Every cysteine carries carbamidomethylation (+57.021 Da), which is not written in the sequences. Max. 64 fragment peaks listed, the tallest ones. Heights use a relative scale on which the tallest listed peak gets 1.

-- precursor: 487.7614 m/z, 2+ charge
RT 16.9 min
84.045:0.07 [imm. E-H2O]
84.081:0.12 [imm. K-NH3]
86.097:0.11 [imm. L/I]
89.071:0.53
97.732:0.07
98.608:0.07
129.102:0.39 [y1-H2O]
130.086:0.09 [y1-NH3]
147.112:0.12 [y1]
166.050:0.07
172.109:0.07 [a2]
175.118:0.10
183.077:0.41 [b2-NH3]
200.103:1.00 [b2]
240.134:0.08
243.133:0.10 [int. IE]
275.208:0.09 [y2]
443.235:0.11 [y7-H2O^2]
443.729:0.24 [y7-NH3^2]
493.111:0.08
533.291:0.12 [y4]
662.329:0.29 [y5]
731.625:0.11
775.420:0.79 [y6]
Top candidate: AQIEEEKK
Reliability: moderate
Lower-ranked matches: AQLEEEKK [very low]
Neutral mass: 973.508 Da

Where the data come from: The sample originates from Homo sapiens. Sample conditions: strain: M9-ENL1; material: cell lysate; extract: neutravidin pull-down with biotinylated micheliolide probe. Proteolytic enzyme: trypsin. MS2 spectra: HCD, acquired on Q Exactive Plus.